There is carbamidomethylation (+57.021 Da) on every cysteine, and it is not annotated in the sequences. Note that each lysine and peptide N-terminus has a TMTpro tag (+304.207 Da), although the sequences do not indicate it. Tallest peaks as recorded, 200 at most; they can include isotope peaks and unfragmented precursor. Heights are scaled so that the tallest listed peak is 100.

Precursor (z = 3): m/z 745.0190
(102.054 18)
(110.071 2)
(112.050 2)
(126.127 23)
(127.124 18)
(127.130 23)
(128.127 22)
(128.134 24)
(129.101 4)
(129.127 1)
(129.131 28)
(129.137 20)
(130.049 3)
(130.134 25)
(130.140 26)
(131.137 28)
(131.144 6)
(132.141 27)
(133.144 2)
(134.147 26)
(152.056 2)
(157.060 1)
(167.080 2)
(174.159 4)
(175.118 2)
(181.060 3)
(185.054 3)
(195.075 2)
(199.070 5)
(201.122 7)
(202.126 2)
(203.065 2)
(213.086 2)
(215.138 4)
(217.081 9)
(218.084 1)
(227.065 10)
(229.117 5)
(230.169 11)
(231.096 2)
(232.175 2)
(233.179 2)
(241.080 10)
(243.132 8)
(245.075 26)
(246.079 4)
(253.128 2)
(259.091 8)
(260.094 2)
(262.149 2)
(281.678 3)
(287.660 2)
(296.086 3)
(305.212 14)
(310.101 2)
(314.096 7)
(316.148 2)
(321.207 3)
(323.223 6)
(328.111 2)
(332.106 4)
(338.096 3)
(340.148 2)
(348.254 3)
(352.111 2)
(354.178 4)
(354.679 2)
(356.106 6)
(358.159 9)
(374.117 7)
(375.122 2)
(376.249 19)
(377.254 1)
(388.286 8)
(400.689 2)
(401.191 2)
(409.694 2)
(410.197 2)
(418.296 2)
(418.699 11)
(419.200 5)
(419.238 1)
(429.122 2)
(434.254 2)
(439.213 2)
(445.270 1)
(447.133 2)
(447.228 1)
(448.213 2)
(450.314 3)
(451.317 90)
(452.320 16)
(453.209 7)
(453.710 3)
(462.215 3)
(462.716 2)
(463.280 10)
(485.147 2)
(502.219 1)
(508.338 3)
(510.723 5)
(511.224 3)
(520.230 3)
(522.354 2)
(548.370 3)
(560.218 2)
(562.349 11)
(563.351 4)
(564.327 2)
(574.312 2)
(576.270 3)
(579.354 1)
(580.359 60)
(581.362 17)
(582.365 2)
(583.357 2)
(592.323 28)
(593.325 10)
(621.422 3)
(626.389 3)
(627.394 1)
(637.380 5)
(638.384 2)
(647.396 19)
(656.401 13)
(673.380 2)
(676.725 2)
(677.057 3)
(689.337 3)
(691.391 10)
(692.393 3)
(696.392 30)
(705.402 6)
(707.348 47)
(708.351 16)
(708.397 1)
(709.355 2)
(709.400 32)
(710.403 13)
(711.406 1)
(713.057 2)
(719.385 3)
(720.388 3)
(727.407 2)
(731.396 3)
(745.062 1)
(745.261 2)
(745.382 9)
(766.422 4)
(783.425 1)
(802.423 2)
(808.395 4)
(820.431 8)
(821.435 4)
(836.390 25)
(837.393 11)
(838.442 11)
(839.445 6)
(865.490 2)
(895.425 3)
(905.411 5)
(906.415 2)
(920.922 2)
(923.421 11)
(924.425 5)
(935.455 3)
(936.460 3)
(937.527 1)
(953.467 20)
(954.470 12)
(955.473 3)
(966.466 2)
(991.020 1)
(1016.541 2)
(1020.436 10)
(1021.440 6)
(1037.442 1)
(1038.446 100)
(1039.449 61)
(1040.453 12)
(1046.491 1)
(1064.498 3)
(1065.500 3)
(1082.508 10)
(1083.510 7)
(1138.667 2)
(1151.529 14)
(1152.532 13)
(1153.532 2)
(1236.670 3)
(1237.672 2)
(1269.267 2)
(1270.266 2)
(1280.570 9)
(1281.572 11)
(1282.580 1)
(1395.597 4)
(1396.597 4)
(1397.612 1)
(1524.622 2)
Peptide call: ASEDESDLEDEEEK (0.99)
Elemental formula: C79[13C]14H147N17[15N]4O41
Explained intensity: 80%
Fragment ions: immonium E at 102.05 | reporter at 126.13 | reporter at 127.12 | reporter at 127.13 | reporter at 128.13 | reporter at 128.13 | reporter at 129.13 | reporter at 129.13 | reporter at 129.14 | reporter at 130.13 | reporter at 130.14 | reporter at 131.14 | reporter at 131.14 | reporter at 132.14 | reporter at 133.14 | reporter at 134.15 | internal SD-H2O at 185.05 | internal SE-H2O at 199.07 | internal DL-CO at 201.12 | internal DL-CO isotope at 202.13 | internal SD at 203.07 | internal LE-CO at 215.14 | internal SE at 217.08 | internal SE isotope at 218.08 | internal ED-H2O at 227.07 | internal DL at 229.12 | internal EE-CO at 231.10 | internal EE-H2O at 241.08 | internal LE at 243.13 | internal ED at 245.08 | internal ED isotope at 246.08 | internal EE at 259.09 | internal EE isotope at 260.09 | y2-H2O++ at 281.68 | tag ion at 305.21 | internal SED-H2O at 314.10 | internal SDL at 316.15 | internal SED at 332.11 | internal DLE-H2O at 340.15 | a1 at 348.25 | internal EDE-H2O at 356.11 | internal DLE at 358.16 | internal EDE at 374.12 | internal EDE isotope at 375.12 | b1 at 376.25 | b1 isotope at 377.25 | b2-H2O at 445.27 | internal DESD at 447.13 | y1 at 451.32 | y1 isotope at 452.32 | b2 at 463.28 | y2-H2O at 562.35 | y2-H2O isotope at 563.35 | a3 at 564.33 | b3-H2O at 574.31 | y2 at 580.36 | y2 isotope at 581.36 | y2 2nd isotope at 582.37 | b3 at 592.32 | b3 isotope at 593.33 | b4-H2O at 689.34 | y3-H2O at 691.39 | y3-H2O isotope at 692.39 | b4 at 707.35 | b4 isotope at 708.35 | b4 2nd isotope at 709.36 | y3 at 709.40 | y3 isotope at 710.40 | y3 2nd isotope at 711.41 | a5 at 808.40 | y4-H2O at 820.43 | y4-H2O isotope at 821.44 | b5 at 836.39 | b5 isotope at 837.39 | y4 at 838.44 | y4 isotope at 839.45 | a6 at 895.43 | b6-H2O at 905.41 | b6-H2O isotope at 906.42 | b6 at 923.42 | b6 isotope at 924.43 | y5-H2O at 935.46 | y5-H2O isotope at 936.46 | y5 at 953.47 | y5 isotope at 954.47 | y5 2nd isotope at 955.47 | b7-H2O at 1020.44 | b7-H2O isotope at 1021.44 | b7 at 1038.45 | b7 isotope at 1039.45 | b7 2nd isotope at 1040.45 | y6-H2O at 1064.50 | y6-H2O isotope at 1065.50 | y6 at 1082.51 | y6 isotope at 1083.51 | b8 at 1151.53 | b8 isotope at 1152.53 | b8 2nd isotope at 1153.53 | b9 at 1280.57 | b9 isotope at 1281.57 | b9 2nd isotope at 1282.58 | b10 at 1395.60 | b10 isotope at 1396.60 | b10 2nd isotope at 1397.61

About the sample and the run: The sample: fraction: 1. Peptides were produced with trypsin as the protease. Fragmentation | HCD.